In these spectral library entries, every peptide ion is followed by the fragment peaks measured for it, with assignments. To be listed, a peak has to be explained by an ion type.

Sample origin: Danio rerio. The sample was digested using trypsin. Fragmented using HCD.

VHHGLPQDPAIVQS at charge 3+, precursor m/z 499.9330
(544.301 100) (b5)
(884.440 73) (b8)
(491.250 69) (b9++)
(1052.530 68) (b10)
(442.724 67) (b8++)
(216.098 67) (y2-H2O)
(526.768 63) (b10++)
(341.146 60) (PQD internal)
(217.083 59) (y2-NH3)
(282.182 34) (PAI internal)
(284.125 32) (DPA internal)
(516.305 23) (a5)
(234.109 22) (y2)
(308.173 22) (HGL internal)
(374.195 20) (b3)
(237.135 19) (b2)
(315.167 18) (y3-H2O)
(509.235 18) (PQDPA internal)
(431.220 17) (b4)
(769.413 14) (b7)
(381.250 13) (PAIV internal)
(434.211 12) (b8-NH3++)
(583.311 12) (b11++)
(433.718 11) (b8-H2O++)
(1165.613 11) (b11)
(1024.535 11) (a10)
(445.233 11) (HHGL internal)
(526.293 11) (b5-H2O)
Certainty: 0.99

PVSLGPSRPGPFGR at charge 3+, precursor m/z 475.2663
(614.335 100) (y12++)
(169.134 59) (a2)
(663.869 38) (y13++)
(514.276 26) (y10++)
(630.338 21) (y6)
(197.129 16) (b2)
(570.819 15) (y11++)
(173.129 13) (SL-CO internal)
(201.124 11) (SL internal)
(505.764 9) (y10-NH3++)
(1010.518 8) (y10-NH3)
(175.119 8) (y1)
(485.765 8) (y9++)
(284.161 7) (b3)
(605.331 4) (y12-H2O++)
(654.866 4) (y13-H2O++)
(266.150 4) (b3-H2O)
(477.252 4) (y9-NH3++)
(953.500 4) (y9-NH3)
(187.108 3) (VS internal)
(155.082 2) (GP internal)
(856.441 2) (y8-NH3)
(769.415 2) (y7-NH3)
(613.310 2) (y6-NH3)
(596.823 1) (b12++)
(183.113 1) (SL-H2O internal)
(505.274 1) (y10-H2O++)
(398.214 1) (GPSR internal)
(158.092 1) (y1-NH3)
Certainty: 0.99

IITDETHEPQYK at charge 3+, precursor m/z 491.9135
(199.181 100) (a2)
(535.289 78) (y4)
(624.282 64) (y10++)
(310.177 34) (y2)
(217.083 30) (TD internal)
(801.389 24) (y6)
(664.332 18) (y5)
(401.200 17) (y6++)
(902.440 16) (y7)
(451.724 16) (y7++)
(573.758 15) (y9++)
(227.176 15) (b2)
(507.239 14) (y8-H2O++)
(646.321 14) (y5-H2O)
(346.125 13) (TDE internal)
(226.119 13) (PQ internal)
(680.824 13) (y11++)
(189.087 12) (TD-CO internal)
(1031.480 11) (y8)
(1146.504 11) (y9)
(516.245 10) (y8++)
(615.277 9) (y10-H2O++)
(187.145 9) (IT-CO internal)
(368.158 8) (ETH internal)
(267.109 8) (HE internal)
(239.114 7) (TH internal)
(245.078 7) (DE internal)
(497.201 6) (ETHE internal)
(447.174 6) (TDET internal)
(215.140 5) (IT internal)
(389.183 5) (PQY internal)
(227.104 5) (EP internal)
(328.116 5) (TDE-H2O internal)
(199.108 5) (EP-CO internal)
(1247.556 5) (y10)
Certainty: 0.99

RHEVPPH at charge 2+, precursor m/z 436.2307
(522.279 100) (b4)
(261.644 69) (b4++)
(423.210 61) (b3)
(310.170 47) (b5++)
(350.183 42) (y3)
(494.285 37) (a4)
(253.130 33) (y2)
(156.077 29) (y1)
Certainty: 0.95